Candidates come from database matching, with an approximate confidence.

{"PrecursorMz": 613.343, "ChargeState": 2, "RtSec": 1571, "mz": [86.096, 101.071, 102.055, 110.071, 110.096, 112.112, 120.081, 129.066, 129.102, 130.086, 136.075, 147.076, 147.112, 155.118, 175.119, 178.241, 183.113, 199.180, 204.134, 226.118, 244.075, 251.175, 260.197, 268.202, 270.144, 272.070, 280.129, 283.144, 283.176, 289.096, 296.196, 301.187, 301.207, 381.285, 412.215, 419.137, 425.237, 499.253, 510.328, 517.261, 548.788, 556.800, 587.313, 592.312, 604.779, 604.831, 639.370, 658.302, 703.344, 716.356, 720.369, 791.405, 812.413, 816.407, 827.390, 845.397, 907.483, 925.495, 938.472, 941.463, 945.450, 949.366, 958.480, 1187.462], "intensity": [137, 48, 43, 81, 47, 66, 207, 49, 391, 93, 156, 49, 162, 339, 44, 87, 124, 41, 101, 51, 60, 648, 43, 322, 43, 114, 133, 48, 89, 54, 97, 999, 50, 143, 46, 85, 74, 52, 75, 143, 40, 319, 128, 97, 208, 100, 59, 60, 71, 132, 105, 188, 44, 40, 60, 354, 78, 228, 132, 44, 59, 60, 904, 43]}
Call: [+26.0157]-IKIEEGTQPGK 0.85
Calculated mass: 1224.6714 Da
Precursor neutral mass: 1224.671 Da
Ions assigned: 147.11 = y(1), 204.13 = y(2), 301.19 = y(3), 587.31 = y(6), 716.36 = y(7), 845.40 = y(8), 958.48 = y(9), 268.20 = b(2), 381.29 = b(3), 510.33 = b(4), 639.37 = b(5), 925.50 = b(8), 129.10 = y(1)-18, 130.09 = y(1)-17, 283.18 = y(3)-18, 412.22 = y(4)-17, 827.39 = y(8)-18, 941.46 = y(9)-17, 251.18 = b(2)-17, 907.48 = b(8)-18, 112.11 = a(1), 604.83 = parent-17^2+, 226.12 = internal-QP, 86.10 = imm(L/I), 101.07 = imm(Q), 102.06 = imm(E)

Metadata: The biological material was derived from Prevotella intermedia ATCC 25611 = DSM 20706. Cells lysed and fractionated; SDS-PAGE into 12 gel segments, in-gel trypsin digestion; Dionex UHPLC with Orbitrap Fusion Lumos, FAIMS, HCD/CID/ETD/EThcD. Sample details: strain: ATCC 25611. Digestion of the proteins employed trypsin. Instrument: Orbitrap Fusion Lumos; fragmentation: HCD.